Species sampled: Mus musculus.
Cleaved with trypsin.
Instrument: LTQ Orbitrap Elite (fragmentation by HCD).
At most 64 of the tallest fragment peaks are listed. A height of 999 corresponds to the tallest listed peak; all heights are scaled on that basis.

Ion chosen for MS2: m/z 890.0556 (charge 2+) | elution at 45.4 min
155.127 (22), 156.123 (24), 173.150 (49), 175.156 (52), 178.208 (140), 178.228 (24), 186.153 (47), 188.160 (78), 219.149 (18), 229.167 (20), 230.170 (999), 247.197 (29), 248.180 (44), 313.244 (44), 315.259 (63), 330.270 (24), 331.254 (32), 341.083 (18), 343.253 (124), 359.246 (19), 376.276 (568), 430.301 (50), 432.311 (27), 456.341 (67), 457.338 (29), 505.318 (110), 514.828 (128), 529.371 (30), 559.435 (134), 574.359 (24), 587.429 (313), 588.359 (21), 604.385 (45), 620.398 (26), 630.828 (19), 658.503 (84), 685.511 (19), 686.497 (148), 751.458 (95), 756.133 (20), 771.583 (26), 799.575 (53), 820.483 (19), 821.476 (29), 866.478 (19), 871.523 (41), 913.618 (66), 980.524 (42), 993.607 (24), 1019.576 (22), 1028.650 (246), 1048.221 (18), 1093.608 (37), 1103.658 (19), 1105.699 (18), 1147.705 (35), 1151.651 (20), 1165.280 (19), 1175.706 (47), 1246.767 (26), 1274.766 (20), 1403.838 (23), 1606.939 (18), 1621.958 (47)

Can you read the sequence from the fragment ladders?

The precursor at m/z 890.0556, charge 2+, has a neutral mass of 1778.097 Da.

The y-ion series, read from the C-terminus, with a start of 19.018 (water plus a proton):
y1 376.276: +357.258 = K(+229.16)
y2 505.318: +129.042 = E
y3 604.385: +99.067 = V
y4 751.458: +147.073 = F
y5 866.478: +115.020 = D
y6 980.524: +114.046 = N
y7 1093.608: +113.084 = L/I
Intact peptide (MH+) less the final y ion: 685.50 = a gap that may be K(+229.16) + V, after taking off the terminal +229.16 (this step gives no order)

The b-ion series, read from the N-terminus, with a start of 1.007 (one proton):
b1 587.429: +586.422 = K(+229.16) with the terminal +229.16
b2 686.497: +99.068 = V
b3 799.575: +113.078 = L/I
b4 913.618: +114.043 = N
b5 1028.650: +115.032 = D
b6 1175.706: +147.056 = F
b7 1274.766: +99.060 = V
From the last b ion to the whole peptide (MH+ - H2O): 486.33 = a gap, left open

Sequence matched: [TMT6plex]-K[TMT6plex]VINDFVEK[TMT6plex] (theoretical mass 1778.091 Da). These steps cannot tell L from I.

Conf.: secure
Peak identities:
mz,ion
230.170,intact tag
359.246,y1-NH3
376.276,y1
505.318,y2
514.828,b5++
559.435,a1
587.429,b1
588.359,b6++
604.385,y3
658.503,a2
686.497,b2
751.458,y4
771.583,a3
799.575,b3
866.478,y5
913.618,b4
980.524,y6
1028.650,b5
1093.608,y7
1175.706,b6
1274.766,b7
1403.838,b8